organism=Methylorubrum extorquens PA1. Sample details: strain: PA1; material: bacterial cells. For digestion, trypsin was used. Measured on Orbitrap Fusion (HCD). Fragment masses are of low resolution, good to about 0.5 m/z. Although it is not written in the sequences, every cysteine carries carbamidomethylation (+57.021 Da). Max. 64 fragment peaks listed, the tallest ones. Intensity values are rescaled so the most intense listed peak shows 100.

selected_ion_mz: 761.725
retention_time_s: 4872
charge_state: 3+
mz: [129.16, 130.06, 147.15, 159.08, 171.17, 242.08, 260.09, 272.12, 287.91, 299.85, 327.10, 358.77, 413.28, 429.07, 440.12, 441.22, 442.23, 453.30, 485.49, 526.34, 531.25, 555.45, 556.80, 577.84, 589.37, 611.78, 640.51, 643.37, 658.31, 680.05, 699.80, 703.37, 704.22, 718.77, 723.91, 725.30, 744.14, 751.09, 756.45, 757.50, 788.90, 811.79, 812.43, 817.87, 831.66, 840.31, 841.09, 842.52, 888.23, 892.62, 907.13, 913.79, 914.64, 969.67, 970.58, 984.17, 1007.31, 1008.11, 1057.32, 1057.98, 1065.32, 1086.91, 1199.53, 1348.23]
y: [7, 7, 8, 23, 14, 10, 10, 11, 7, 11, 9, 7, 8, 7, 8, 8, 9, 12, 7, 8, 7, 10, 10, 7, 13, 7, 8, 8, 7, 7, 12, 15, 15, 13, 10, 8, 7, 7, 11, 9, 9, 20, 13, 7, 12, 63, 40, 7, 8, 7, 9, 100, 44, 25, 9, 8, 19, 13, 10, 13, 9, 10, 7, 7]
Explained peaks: y17 2+ at 913.79; y16 2+ at 840.31; immonium W at 159.08; y15 2+ at 811.79; b13 2+ at 704.22; y13 2+ at 703.37; b2 at 171.17; b3 at 272.12; y19 2+ at 1057.32; y1 at 147.15; y11 2+ at 611.78; y1-H2O at 129.16
Candidates, best first:
* LGTWFGSEALGMRPNTLSFAK [90%]
Elemental formula: C104H159N27O29S | Intensity explained: 34% | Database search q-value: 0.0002 | Neutral mass: 2282.153 Da